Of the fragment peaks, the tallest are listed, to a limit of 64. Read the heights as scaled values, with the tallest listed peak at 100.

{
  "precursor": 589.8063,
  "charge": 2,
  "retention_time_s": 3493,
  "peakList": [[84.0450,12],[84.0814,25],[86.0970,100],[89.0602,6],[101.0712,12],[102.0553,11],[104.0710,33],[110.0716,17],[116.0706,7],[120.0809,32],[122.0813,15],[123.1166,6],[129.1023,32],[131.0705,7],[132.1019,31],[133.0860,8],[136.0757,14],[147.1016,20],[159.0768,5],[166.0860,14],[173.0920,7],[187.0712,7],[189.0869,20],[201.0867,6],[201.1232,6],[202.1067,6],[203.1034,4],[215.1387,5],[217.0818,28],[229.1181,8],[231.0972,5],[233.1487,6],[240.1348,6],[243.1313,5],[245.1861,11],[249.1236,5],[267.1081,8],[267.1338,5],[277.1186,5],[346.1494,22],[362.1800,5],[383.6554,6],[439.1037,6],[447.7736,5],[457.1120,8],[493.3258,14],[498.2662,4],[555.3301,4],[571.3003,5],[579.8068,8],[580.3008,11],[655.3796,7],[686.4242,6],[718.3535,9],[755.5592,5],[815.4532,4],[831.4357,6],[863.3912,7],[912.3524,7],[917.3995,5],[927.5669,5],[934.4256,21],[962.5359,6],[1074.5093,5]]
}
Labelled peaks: 132.1019 -> y1, 245.1861 -> y2, 686.4242 -> y6, 962.5359 -> y8, 217.0818 -> b2, 863.3912 -> b7, 934.4256 -> b8, 917.3995 -> b8-17, 189.0869 -> a2, 84.0450 -> imm E-18, 84.0814 -> imm K-17, 86.0970 -> imm L/I, 101.0712 -> imm Q, 102.0553 -> imm E, 120.0809 -> imm F
ID: SEFENKQALL
Posterior probability: 0.99
Alternatives: none found
Mods: none
Formula: C52H83N13O18
Theoretical neutral mass: 1177.5979 Da
Bond coverage: 5 of 9
Neutral mass: 1177.598 Da

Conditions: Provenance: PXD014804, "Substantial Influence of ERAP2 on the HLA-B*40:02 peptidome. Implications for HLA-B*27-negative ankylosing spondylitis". Source organism: Homo sapiens. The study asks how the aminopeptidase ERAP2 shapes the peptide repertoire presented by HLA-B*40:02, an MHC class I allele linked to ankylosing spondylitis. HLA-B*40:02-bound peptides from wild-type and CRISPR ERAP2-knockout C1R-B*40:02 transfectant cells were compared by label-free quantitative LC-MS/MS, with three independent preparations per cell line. There was no protease digestion in this experiment. Data were collected with HCD fragmentation on Q Exactive.